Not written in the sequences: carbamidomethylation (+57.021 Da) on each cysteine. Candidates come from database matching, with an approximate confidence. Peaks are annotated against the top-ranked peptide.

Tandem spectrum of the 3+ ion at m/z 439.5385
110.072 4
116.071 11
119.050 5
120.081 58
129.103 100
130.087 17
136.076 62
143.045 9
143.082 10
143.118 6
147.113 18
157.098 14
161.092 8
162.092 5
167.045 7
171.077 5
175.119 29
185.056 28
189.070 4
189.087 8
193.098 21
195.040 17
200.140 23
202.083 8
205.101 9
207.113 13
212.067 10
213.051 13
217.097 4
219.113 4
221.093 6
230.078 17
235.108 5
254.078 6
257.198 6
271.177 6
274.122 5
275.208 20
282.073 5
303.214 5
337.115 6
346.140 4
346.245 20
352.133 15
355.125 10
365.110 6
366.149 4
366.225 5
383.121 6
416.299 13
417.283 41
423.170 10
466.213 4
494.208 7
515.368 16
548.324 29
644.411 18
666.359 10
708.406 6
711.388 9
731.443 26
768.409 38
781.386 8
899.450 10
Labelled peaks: [(147.113, "y1 +K"), (275.208, "y2 +K"), (346.245, "y3 +A"), (417.283, "y4 +A"), (548.324, "y5 +M"), (711.388, "y6 +Y"), (768.409, "y7 +G"), (899.450, "y8 +M"), (230.078, "b2 +DN"), (129.103, "y1-H2O"), (130.087, "y1-NH3"), (257.198, "y2-H2O"), (212.067, "b2-H2O"), (213.051, "b2-NH3"), (202.083, "a2"), (271.177, "int(AAK)"), (274.122, "int(MAA)"), (352.133, "int(MGY)"), (366.149, "int(YMA)"), (423.170, "int(GYMA)"), (136.076, "immonium Y")]
Peptide: DNSTMGYMAAKK (99%)
Bond coverage: 9 of 11 | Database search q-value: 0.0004 | Protein: Heat shock protein HSP 90-alpha (Hsp90aa1, P07901) | Location: 622-633 | Protein's organism: Mus musculus | Measured neutral mass: 1315.594 Da

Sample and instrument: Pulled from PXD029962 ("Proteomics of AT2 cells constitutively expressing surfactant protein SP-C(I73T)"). Sampled organism(s): Mus musculus. Sample conditions: strain: C57BL/6J; material: isolated lung alveolar type 2 cells; genotype: wild type (WT/CreERT). The digest was prepared with trypsin. Instrument: Q Exactive HF (fragmentation by HCD).